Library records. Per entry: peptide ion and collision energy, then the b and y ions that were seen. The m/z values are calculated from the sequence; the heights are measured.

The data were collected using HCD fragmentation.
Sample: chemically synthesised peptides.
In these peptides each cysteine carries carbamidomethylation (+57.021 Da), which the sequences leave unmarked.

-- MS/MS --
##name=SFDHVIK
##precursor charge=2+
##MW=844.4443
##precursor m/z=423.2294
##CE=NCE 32
# peak_mz	relative abundance	ion
147.1128	670	y1
235.1077	200	b2
260.1969	270	y2
359.2653	260	y3
379.7134	230	y6 2+
487.1936	680	b4
496.3242	290	y4
586.2620	670	b5
611.3511	1000	y5
699.3461	150	b6
758.4196	190	y6

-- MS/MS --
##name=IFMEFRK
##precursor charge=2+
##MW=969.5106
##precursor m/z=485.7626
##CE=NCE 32
# peak_mz	relative abundance	ion
147.1128	30	y1
261.1598	190	b2
303.2139	20	y2
355.6863	80	y5 2+
429.2206	200	y6 2+
450.2823	230	y3
579.3250	290	y4
710.3654	1000	y5
857.4338	550	y6

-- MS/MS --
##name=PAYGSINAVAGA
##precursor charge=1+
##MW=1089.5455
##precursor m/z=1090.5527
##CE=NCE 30
# peak_mz	relative abundance	ion
169.0972	310	b2
332.1605	360	b3
389.1819	310	b4
476.2140	750	b5
589.2980	380	b6
703.3409	420	b7
774.3781	1000	b8
873.4465	250	b9

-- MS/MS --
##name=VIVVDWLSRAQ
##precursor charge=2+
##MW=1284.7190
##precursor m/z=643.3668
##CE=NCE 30
# peak_mz	relative abundance	ion
147.0764	450	y1
213.1598	1000	b2
218.1135	30	y2
312.2282	440	b3
374.2146	50	y3
411.2966	50	b4
461.2467	180	y4
526.3235	40	b5
537.2905	130	y9 2+
574.3307	170	y5
760.4100	360	y6
875.4370	560	y7
974.5054	500	y8
1068.6200	40	b9
1073.5739	560	y9
1139.6571	100	b10

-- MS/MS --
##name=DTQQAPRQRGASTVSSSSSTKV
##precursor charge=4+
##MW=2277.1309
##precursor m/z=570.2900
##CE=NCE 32
# peak_mz	relative abundance	ion
118.0863	80	y1
217.0819	180	b2
246.1812	190	y2
261.1501	30	y5 2+
304.6661	30	y6 2+
345.1405	70	b3
347.2289	100	y3
348.1821	20	y7 2+
391.6982	30	y8 2+
434.2609	200	y4
466.5675	30	b13 3+
521.2930	320	y5
528.6010	20	b15 3+
541.2785	20	b9 2+
544.2361	20	b5
569.7892	140	b10 2+
578.9746	20	y17 3+
602.6536	50	y18 3+
608.3250	370	y6
645.3398	230	y19 3+
648.8238	70	b12 2+
677.3521	160	y14 2+
688.0261	560	y20 3+
695.3570	230	y7
699.3477	1000	b13 2+
721.7086	50	y21 3+
748.8818	570	b14 2+
782.3890	280	y8
792.3979	260	b15 2+
835.9139	160	b16 2+
879.4299	40	b17 2+

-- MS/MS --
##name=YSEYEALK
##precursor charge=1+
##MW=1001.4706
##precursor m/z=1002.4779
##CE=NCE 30
# peak_mz	relative abundance	ion
147.1128	500	y1
251.1026	220	b2
260.1969	400	y2
331.2340	1000	y3
380.1452	860	b3
460.2766	670	y4
543.2086	250	b4
623.3399	550	y5
672.2512	340	b5
743.2883	510	b6
752.3825	260	y6
839.4146	170	y7

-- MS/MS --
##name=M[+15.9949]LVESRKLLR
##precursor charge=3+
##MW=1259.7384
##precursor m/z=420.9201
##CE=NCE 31
# peak_mz	relative abundance	ion
175.1190	180	y1
261.1267	40	b2
288.2030	60	y2
360.1952	30	b3
386.7612	440	y6 2+
401.2871	40	y3
451.2825	420	y7 2+
500.8167	1000	y8 2+
529.3820	30	y4
543.8206	20	b9 2+
557.3588	380	y9 2+

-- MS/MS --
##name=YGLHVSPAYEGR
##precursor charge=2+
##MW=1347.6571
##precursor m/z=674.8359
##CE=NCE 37
# peak_mz	relative abundance	ion
175.1190	110	y1
221.0921	80	b2
232.1404	240	y2
361.1830	30	y3
471.2350	240	b4
508.2514	100	y9 2+
524.2463	40	y4
570.3035	70	b5
593.3042	10	y11 2+
595.2834	50	y5
657.3355	40	b6
692.3362	410	y6
779.3682	1000	y7
825.4254	10	b8
878.4366	620	y8
988.4887	20	b9
1015.4955	120	y9

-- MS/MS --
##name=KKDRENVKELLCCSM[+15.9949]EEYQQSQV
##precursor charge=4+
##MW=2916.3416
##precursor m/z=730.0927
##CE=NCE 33
# peak_mz	relative abundance	ion
118.0863	370	y1
129.1022	1000	b2 2+
246.1448	270	y2
257.1972	60	b2
333.1768	190	y3
435.7432	90	b7 2+
461.2354	80	y4
499.7907	120	b8 2+
505.2767	90	b12 3+
564.3120	150	b9 2+
587.6309	100	b14 3+
589.2940	60	y5
620.8541	280	b10 2+
636.6427	200	b15 3+
677.3961	530	b11 2+
679.6569	310	b16 3+
722.6711	510	b17 3+
757.4114	410	b12 2+
777.0256	130	b18 3+
819.7117	80	b19 3+
837.4267	140	b13 2+
870.4792	160	b7
880.9427	230	b14 2+
954.4604	220	b15 2+
1018.9818	260	b16 2+
1083.5031	450	b17 2+
1165.0347	220	b18 2+
1229.0640	80	b19 2+

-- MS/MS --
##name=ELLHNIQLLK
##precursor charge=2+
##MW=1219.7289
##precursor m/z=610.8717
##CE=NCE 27
# peak_mz	relative abundance	ion
147.1128	470	y1
243.1339	540	b2
260.1969	360	y2
356.2180	60	b3
373.2809	180	y3
424.7349	130	b7 2+
433.2664	980	y7 2+
481.2769	160	b8 2+
489.8084	1000	y8 2+
493.2769	190	b4
501.3395	130	y4
537.8190	30	b9 2+
546.3504	260	y9 2+
607.3198	140	b5
614.4236	180	y5
720.4039	160	b6
728.4665	630	y6
848.4625	250	b7
865.5254	650	y7
961.5466	350	b8
978.6095	250	y8
1074.6306	220	b9

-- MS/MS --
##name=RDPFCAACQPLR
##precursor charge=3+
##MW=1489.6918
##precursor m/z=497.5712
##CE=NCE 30
# peak_mz	relative abundance	ion
175.1190	210	y1
193.1315	60	y3 2+
258.6319	50	b4 2+
272.1353	110	b2
288.2030	40	y2
337.1761	130	y5 2+
338.6472	170	b5 2+
369.1881	220	b3
372.6947	20	y6 2+
374.1658	100	b6 2+
385.2558	590	y3
409.6843	50	b7 2+
513.3143	340	y4
516.2565	520	b4
673.3450	1000	y5
676.2872	300	b5
744.3821	510	y6
747.3243	470	b6
815.4193	360	y7
818.3614	320	b7
975.4499	80	y8
978.3920	20	b8
1106.4506	20	b9

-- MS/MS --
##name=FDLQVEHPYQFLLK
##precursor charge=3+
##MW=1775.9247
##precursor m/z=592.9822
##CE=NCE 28
# peak_mz	relative abundance	ion
147.1128	90	y1
260.1969	100	y2
263.1026	520	b2
373.2809	30	y3
376.1867	60	b3
454.7657	120	y7 2+
504.2453	30	b4
520.3494	30	y4
523.2951	120	y8 2+
587.8164	100	y9 2+
603.3137	20	b5
629.2986	30	b10 2+
637.3506	390	y10 2+
648.4079	30	y5
701.3799	390	y11 2+
757.9219	1000	y12 2+
811.4713	30	y6
815.4354	760	y13 2+
869.4152	20	b7
908.5240	350	y7
1045.5829	80	y8
1174.6255	70	y9
1273.6940	50	y10

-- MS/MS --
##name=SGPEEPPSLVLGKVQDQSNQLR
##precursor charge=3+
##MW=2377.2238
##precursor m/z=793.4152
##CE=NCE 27
# peak_mz	relative abundance	ion
175.1190	20	y1
242.1135	20	b3
371.1561	40	b4
500.1987	80	b5
617.3365	10	y5
636.8364	30	y11 2+
693.3784	30	y12 2+
742.9126	20	y13 2+
745.3951	190	y6
842.9706	10	y15 2+
860.4221	30	y7
891.4971	100	y16 2+
940.0234	1000	y17 2+
988.4807	40	y8
1004.5447	90	y18 2+
1069.0660	40	y19 2+
1087.5491	30	y9
1117.5924	10	y20 2+
1215.6440	10	y10
1272.6655	40	y11
1385.7495	30	y12

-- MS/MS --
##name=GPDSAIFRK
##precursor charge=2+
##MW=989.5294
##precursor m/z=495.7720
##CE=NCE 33
# peak_mz	relative abundance	ion
147.1128	460	y1
155.0815	470	b2
270.1085	500	b3
282.1868	20	y4 2+
303.2139	90	y2
357.1405	90	b4
361.2214	60	y6 2+
418.7349	30	y7 2+
428.1776	50	b5
450.2823	400	y3
467.2613	260	y8 2+
563.3664	610	y4
634.4035	600	y5
721.4355	910	y6
836.4625	1000	y7
844.4312	50	b8